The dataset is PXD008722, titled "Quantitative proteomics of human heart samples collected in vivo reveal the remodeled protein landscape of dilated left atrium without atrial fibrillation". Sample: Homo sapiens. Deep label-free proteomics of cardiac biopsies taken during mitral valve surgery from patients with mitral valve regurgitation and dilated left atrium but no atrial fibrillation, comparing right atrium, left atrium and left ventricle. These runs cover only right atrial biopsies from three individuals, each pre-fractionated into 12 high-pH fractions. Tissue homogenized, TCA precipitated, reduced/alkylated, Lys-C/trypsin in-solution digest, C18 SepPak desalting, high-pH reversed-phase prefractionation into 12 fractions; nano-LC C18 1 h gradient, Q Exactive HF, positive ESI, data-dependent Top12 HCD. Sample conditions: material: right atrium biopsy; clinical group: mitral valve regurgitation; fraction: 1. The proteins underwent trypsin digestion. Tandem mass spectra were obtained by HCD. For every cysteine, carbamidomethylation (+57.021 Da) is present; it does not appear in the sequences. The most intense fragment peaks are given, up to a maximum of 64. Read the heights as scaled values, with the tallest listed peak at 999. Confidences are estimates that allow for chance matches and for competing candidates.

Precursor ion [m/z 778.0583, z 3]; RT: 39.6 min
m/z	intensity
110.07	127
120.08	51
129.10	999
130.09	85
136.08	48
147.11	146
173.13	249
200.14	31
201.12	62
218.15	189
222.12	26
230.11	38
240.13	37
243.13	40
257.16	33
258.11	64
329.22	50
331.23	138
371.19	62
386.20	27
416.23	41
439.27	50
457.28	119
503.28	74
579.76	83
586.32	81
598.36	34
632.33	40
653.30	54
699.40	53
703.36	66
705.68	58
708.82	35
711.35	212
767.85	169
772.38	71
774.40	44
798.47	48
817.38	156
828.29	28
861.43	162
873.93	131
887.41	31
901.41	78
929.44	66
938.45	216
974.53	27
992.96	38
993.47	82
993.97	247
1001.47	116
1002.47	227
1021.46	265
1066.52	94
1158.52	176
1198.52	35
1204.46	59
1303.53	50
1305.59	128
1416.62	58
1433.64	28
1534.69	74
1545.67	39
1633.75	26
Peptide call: SLKQEIVTQFHCSAAEGDIAK (prob. 99%)
Monoisotopic mass: 2331.1529 Da
Precursor error: +0.1 ppm
From protein: NAD-capped RNA hydrolase NUDT12 (NUDT12, Q9BQG2)
Protein's organism: Homo sapiens
Residues whose order the peaks leave open: S1-L2, G17-D18
Assigned peaks: imm H (110.07) | imm F (120.08) | y1-H2O (129.10) | y1-NH3 (130.09) | y1 (147.11) | a2 (173.13) | y2-H2O (200.14) | b2 (201.12) | y2 (218.15) | int. TQ (230.11) | int. EI (243.13) | int. KQ (257.16) | int. QE (258.11) | b3 (329.22) | y3 (331.23) | int. QEI (371.19) | int. KQE (386.20) | b4-H2O (439.27) | b4 (457.28) | y5 (503.28) | y11 2+ (579.76) | b5 (586.32) | y6 (632.33) | y12 2+ (653.30) | b6 (699.40) | y7 (703.36) | y13-NH3 2+ (708.82) | y19 3+ (711.35) | y14 2+ (767.85) | precursor-NH3 3+ (772.38) | y8 (774.40) | b7 (798.47) | y15 2+ (817.38) | y9 (861.43) | y16 2+ (873.93) | y17-H2O 2+ (929.44) | y17 2+ (938.45) | b18-NH3 2+ (992.96) | y18-H2O 2+ (993.47) | y18-NH3 2+ (993.97) | b18 2+ (1001.47) | y18 2+ (1002.47) | y10 (1021.46) | y19 2+ (1066.52) | y11 (1158.52) | y12 (1305.59) | y13-NH3 (1416.62) | y13 (1433.64) | y14 (1534.69) | y15 (1633.75)